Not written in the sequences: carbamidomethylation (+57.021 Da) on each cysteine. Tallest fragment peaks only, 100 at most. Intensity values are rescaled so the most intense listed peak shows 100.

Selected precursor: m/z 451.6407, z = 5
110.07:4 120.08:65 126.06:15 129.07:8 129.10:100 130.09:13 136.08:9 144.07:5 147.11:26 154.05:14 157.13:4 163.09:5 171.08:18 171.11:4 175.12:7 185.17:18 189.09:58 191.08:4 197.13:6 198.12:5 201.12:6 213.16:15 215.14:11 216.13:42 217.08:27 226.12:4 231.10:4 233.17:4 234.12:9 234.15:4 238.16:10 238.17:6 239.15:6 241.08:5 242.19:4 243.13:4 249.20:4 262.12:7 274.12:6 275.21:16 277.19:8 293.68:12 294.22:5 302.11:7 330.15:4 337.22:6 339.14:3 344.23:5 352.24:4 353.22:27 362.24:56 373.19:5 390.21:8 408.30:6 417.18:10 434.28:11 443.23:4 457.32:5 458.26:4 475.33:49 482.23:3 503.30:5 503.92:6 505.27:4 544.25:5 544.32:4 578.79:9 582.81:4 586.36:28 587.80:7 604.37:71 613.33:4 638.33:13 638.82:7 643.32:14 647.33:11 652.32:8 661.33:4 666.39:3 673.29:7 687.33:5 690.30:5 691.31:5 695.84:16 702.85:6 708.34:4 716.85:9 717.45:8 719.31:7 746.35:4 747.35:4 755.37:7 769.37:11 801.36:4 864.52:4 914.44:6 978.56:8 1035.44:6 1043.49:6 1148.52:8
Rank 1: none found

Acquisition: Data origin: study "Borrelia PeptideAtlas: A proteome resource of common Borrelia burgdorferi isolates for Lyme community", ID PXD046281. Origin (species): Borreliella burgdorferi. Conditions of this sample: run type: fraction series; strain: B31-5A4; extract: total proteome, high pH reversed-phase fractionation; fraction: fraction 11.